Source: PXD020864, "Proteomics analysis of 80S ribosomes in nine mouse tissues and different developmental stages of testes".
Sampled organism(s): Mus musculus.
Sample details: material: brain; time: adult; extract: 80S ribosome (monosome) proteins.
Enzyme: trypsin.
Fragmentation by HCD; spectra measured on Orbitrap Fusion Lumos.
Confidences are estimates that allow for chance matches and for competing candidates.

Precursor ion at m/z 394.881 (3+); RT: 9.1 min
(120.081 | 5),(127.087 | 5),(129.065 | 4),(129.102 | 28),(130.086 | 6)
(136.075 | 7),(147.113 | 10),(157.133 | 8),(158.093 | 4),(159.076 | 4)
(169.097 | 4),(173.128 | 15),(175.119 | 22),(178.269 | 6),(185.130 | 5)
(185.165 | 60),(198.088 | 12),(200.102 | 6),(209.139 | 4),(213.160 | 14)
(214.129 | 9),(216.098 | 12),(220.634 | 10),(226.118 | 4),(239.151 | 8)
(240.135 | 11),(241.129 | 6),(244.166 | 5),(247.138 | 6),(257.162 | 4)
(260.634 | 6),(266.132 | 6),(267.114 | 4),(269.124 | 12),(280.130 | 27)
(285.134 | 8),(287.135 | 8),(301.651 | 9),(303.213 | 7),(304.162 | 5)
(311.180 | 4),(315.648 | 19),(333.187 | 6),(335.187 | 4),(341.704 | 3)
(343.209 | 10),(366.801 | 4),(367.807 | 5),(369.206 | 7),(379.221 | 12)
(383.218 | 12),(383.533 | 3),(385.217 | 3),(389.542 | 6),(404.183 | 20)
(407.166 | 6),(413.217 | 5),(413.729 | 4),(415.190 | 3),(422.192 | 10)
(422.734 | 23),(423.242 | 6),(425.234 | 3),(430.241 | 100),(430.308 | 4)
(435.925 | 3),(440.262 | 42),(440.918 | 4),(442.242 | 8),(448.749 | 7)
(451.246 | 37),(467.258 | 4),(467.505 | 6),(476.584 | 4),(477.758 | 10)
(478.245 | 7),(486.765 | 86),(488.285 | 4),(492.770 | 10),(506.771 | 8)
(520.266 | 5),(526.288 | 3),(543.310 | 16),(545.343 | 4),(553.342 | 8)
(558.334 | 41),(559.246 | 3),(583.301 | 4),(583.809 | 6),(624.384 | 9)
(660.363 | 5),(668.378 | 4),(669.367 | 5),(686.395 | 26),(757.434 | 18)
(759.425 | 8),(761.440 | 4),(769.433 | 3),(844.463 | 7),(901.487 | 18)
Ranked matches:
* HFHHALPPAR, 99%
Modified residues: none | Calculated monoisotopic mass: 1181.6206 Da | Backbone bonds with an ion: 7 of 9 | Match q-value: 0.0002 | Source protein: Neurosecretory protein VGF (Vgf, Q0VGU4) | Species: Mus musculus | Residues the ladder does not order: H1-F2, P8-A9
Fragment annotation:
120.081 imm F
158.093 y1-NH3
175.119 y1
220.634 y4^2
280.130 b4^2
285.134 b2
315.648 b5^2
343.209 y3
404.183 b3-H2O
422.192 b3
440.262 y4
553.342 y5
559.246 b4
624.384 y6
761.440 y7
Apparently also in the isolation window: VLAGSAQKPASR (3+, m/z 395.56): b2 213.160, y3 333.187, y4 430.241, y5 558.334, y6 686.395, y7 757.434, y8 844.463, y9 901.487